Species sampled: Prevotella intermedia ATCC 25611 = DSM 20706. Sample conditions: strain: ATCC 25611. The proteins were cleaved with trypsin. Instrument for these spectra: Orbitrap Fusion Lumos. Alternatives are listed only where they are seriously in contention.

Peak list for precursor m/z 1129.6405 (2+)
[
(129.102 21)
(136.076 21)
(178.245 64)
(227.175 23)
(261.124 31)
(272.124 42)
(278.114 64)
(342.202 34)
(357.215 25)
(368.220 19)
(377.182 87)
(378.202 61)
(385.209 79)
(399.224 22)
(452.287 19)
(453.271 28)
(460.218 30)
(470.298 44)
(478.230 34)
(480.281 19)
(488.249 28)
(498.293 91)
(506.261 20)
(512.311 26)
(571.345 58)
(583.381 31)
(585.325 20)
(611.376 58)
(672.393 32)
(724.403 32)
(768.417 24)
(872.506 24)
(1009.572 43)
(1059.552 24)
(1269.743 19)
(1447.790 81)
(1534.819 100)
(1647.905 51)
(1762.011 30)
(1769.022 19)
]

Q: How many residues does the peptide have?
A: Peptide length = 21 residues.

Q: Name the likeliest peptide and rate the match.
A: GVDLLIISPNQVHSITPVIDK, 0.99

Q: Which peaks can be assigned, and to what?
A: 571.345 y5, 672.393 y6, 872.506 y8, 1009.572 y9, 1447.790 y13, 724.403 y13(2+), 1534.819 y14, 1647.905 y15, 272.124 b3, 385.209 b4, 498.293 b5, 611.376 b6, 357.215 y3-H2O, 480.281 b5-H2O, 129.102 a2, 470.298 a5, 583.381 a6, 227.175 internal LL, 342.202 internal DLL, 399.224 internal SITP

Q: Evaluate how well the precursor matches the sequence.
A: theoretical_mz=1129.6414; error=-0.8 ppm.